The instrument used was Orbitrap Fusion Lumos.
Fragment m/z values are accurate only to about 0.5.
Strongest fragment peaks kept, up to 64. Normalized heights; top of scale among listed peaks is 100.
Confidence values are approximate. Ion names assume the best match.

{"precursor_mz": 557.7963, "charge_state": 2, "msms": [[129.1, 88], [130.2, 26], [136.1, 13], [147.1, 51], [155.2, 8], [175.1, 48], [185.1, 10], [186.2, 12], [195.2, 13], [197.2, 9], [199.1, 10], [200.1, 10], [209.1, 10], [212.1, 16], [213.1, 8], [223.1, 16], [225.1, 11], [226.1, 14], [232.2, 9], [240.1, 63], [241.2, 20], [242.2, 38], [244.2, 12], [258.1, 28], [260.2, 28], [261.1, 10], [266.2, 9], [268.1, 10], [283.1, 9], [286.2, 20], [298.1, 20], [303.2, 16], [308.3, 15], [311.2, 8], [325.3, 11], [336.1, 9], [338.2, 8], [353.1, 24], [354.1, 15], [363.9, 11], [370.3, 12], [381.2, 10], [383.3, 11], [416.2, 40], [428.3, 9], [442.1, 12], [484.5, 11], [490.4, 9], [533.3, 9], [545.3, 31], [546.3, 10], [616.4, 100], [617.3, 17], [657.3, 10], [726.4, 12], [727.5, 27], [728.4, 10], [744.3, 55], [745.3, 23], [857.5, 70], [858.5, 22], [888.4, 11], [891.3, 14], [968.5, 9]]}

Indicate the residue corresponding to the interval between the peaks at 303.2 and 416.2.
A gap of 113.0 fits leucine or isoleucine (L/I), residue mass 113.1.

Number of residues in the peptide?
Peptide length = 9 residues.

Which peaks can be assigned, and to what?
y1 +R 175.1, y2 +Q 303.2, y3 +I 416.2, y4 +E 545.3, y5 +A 616.4, y6 +Q 744.3, y7 +L 857.5, b2 +EQ 258.1, y2-NH3 286.2, y6-H2O 726.4, y8-NH3 968.5, b2-H2O 240.1, b3-H2O 353.1, y4 M+1 546.3, y5 M+1 617.3, y6 M+1 745.3, y7 M+1 858.5

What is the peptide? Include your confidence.
EQLQAEIQR (90%)

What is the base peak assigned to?
For m/z 616.4, the assignment is y5: the last 5 residues (AEIQR), charge 1+.

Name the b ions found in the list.
b2.